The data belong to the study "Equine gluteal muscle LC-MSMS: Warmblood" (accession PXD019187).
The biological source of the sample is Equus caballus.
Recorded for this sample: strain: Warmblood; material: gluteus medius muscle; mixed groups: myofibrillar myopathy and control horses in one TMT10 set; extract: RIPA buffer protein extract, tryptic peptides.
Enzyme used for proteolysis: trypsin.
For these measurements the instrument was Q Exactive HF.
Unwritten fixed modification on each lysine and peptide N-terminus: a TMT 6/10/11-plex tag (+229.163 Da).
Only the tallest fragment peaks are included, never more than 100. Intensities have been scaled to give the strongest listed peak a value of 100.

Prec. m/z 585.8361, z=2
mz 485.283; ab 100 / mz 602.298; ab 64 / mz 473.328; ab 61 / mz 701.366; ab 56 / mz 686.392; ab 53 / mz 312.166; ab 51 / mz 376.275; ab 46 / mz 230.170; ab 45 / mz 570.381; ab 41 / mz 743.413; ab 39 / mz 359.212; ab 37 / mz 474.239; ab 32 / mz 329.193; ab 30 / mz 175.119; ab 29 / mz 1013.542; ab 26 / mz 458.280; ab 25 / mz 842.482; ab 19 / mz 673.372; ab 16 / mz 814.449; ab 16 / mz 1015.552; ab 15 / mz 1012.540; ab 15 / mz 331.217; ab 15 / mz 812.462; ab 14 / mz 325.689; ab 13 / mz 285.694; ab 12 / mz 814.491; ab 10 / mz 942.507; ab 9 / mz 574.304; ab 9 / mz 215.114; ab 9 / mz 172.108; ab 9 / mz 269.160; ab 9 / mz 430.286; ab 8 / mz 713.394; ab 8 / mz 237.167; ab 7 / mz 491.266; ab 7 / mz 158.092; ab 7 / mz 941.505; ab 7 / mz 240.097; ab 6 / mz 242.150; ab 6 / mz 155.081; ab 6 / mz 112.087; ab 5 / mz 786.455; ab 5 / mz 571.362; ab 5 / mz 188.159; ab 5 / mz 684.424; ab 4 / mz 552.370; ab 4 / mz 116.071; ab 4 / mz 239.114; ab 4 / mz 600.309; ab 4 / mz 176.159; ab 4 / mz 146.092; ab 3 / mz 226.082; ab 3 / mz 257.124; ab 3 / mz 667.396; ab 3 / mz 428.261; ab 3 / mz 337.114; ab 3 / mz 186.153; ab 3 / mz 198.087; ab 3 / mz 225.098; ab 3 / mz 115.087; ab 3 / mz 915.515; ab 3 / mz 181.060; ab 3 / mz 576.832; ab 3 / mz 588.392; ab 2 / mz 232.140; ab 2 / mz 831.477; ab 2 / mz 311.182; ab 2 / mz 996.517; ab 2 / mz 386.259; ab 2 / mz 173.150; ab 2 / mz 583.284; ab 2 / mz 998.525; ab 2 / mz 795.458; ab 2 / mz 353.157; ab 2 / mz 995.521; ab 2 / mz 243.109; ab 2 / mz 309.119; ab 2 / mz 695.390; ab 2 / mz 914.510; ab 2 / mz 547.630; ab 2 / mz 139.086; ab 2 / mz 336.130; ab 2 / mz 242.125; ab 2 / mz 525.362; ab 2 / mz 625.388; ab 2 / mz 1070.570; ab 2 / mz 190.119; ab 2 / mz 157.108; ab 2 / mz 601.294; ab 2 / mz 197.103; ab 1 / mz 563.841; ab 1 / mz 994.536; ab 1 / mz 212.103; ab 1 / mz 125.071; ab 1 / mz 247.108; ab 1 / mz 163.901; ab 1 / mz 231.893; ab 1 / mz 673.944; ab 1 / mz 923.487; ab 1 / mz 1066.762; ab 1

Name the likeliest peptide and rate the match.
{"EVIDGVPGR": "secure, 99%"}

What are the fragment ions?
{"y5": 485.283, "b4": 686.392, "y3-NH3": 312.166, "cleaved tag": 230.170, "b5": 743.413, "b1": 359.212, "y3": 329.193, "y1": 175.119, "b2": 458.280, "b6": 842.482, "a1": 331.217, "y8": 812.462, "a6": 814.491, "y2-NH3": 215.114, "a2": 430.286, "y7": 713.394, "y1-NH3": 158.092, "internal PG": 155.081, "Imm-R-NH3": 112.087, "b3": 571.362, "y6": 600.309, "y4": 428.261, "parent-H2O++": 576.832, "y2": 232.140, "y3-H2O": 311.182, "y6-NH3": 583.284, "y1-H2O": 157.108}
Likely also present: EDQVLQQNPPK, charge 3, m/z 585.33; its peaks: y1 376.275, y2 473.328, b2 474.239, y3 570.381, b3 602.298, y4 684.424, b4 701.366, b5 814.449, b6 942.507, b7 1070.570